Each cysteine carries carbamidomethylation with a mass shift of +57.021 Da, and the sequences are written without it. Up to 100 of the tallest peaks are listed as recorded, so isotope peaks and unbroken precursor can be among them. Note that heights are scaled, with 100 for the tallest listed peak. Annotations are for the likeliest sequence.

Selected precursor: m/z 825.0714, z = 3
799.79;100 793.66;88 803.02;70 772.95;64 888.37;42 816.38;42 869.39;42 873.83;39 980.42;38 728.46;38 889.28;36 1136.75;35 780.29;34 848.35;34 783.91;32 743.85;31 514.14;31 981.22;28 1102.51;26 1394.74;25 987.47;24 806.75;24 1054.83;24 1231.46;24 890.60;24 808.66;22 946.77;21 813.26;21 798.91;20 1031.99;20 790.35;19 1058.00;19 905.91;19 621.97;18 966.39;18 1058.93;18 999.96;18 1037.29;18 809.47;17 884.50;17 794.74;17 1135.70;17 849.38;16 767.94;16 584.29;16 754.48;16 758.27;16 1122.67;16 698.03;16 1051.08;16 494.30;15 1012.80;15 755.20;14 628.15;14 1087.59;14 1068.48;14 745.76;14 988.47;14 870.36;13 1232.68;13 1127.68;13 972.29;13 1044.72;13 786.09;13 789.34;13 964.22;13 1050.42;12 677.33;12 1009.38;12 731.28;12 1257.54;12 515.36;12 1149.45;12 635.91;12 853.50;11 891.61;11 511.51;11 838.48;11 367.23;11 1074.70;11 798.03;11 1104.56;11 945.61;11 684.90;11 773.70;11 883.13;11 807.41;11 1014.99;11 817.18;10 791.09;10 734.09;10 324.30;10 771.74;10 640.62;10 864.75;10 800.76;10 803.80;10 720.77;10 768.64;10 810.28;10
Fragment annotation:
- y3 +YGK, 367.23
- y4 +F, 514.14
- y6 +TI, 728.46
- y7 +C, 888.37
- y8 +V, 987.47
- y9 +D, 1102.51
- y10 +Q[+0.9840], 1231.46
- y11^2+ +Y, 698.03
- y13^2+ +PL, 803.02
- y16^2+ +LGD, 945.61
- y18^2+ +GA, 1009.38
- y19^2+ +P, 1058.00
- y20^2+ +E, 1122.67
- b6, 584.29
- b9 +LGD, 869.39
- b10 +P, 966.39
- b12^2+ +LY, 621.97
- b14^2+ +Q[+0.9840]D, 743.85
- b15^2+ +V, 793.66
- b16^2+ +C, 873.83
- b18^2+ +TI, 980.42
- b20^2+ +FY, 1135.70
- y12^2+ or b8, 754.48
- y8 iso1, 988.47
Best candidate: TKEPGALGDPLYQ[+0.9840]DVCTIFYGK (prob. 0.99)
Modifications: deamidation on Q13 | Formula: C112H169N25O36S | Calculated monoisotopic mass: 2472.1883 Da | Precursor mass error: +1.7 ppm | Explained intensity: 33% | Backbone bonds with an ion: 15 of 21 | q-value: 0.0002 | Organism: Eubacterium limosum | Neutral mass: 2472.192 Da | Order not shown by the fragments: T1-K2, G5-A6, L7-D9, T17-I18, G21-K22

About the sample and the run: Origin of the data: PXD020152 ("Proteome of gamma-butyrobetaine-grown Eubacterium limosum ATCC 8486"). In terms of species, the sample is from Eubacterium limosum. Proteome of Eubacterium limosum grown on gamma-butyrobetaine to identify enzymes for its demethylation. Four biological replicate cultures were analyzed; comparison to lactate-grown cells comes from earlier datasets. Peptides were generated by digestion with trypsin. Which instrument? Orbitrap Fusion. Fragment m/z values are accurate only to about 0.5.